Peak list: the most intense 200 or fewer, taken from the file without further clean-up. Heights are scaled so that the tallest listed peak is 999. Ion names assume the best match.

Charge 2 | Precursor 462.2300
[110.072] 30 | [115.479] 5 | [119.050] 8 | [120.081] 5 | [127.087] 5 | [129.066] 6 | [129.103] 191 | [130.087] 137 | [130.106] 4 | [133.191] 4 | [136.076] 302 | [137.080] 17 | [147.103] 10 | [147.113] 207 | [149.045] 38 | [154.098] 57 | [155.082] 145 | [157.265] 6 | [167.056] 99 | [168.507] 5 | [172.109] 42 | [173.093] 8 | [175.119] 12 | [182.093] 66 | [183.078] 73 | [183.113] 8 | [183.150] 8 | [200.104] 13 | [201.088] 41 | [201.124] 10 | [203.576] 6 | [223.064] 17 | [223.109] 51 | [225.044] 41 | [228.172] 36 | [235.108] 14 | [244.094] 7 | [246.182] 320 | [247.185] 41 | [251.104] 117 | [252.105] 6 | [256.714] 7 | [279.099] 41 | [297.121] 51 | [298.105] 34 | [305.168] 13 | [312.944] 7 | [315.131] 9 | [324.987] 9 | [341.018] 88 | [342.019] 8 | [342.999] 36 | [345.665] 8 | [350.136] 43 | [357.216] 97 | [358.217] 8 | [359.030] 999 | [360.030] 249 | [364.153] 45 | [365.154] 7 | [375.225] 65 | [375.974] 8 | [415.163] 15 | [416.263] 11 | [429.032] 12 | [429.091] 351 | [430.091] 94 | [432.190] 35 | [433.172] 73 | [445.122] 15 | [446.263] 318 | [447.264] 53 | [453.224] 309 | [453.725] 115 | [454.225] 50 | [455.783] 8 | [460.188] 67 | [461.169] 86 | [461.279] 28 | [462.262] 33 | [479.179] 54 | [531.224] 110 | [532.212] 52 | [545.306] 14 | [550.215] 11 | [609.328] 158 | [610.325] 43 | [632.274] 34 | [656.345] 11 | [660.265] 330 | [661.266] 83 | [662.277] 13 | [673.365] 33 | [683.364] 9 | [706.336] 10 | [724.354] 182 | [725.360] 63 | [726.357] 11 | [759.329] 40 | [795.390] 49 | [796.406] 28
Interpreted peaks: 147.113 = y1 +K, 246.182 = y2 +V, 375.225 = y3 +E, 446.263 = y4 +A, 609.328 = y5 +Y, 305.168 = y5++, 724.354 = y6 +D, 795.390 = y7 +A, 200.104 = b2 +QA, 315.131 = b3 +D, 129.103 = y1-H2O, 130.087 = y1-NH3, 228.172 = y2-H2O, 357.216 = y3-H2O, 182.093 = b2-H2O, 183.078 = b2-NH3, 297.121 = b3-H2O, 298.105 = b3-NH3, 460.188 = b4-H2O, 531.224 = b5-H2O, 532.212 = b5-NH3, 660.265 = b6-H2O, 759.329 = b7-H2O, 172.109 = a2, 453.224 = prec-H2O++, 173.093 = int. AE-CO, 201.088 = int. AE, 235.108 = int. YA, 251.104 = int. DY-CO, 279.099 = int. DY, 350.136 = int. ADY, 364.153 = int. YAE, 479.179 = int. DYAE, 136.076 = Y immonium, 130.106 = y1-H2O M+1, 137.080 = Y immonium M+1, 247.185 = y2 M+1, 252.105 = int. DY-CO M+1, 358.217 = y3-H2O M+1, 365.154 = int. YAE M+1, 447.264 = y4 M+1, 453.725 = prec-H2O++ M+1, 454.225 = prec-H2O++ M+2, 661.266 = b6-H2O M+1, 725.360 = y6 M+1, 726.357 = y6 M+2
Assignment: QADYAEVK (prob. 0.99)
PTMs: none | Molecular formula: C40H62N10O15 | Source protein: Sialic acid-binding Ig-like lectin 10 (SIGLEC10, Q96LC7) | Location: 688-695 | Measured neutral mass: 922.445 Da | Order not fixed by the main ion series: none

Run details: This one is from Homo sapiens. Frag. method: HCD.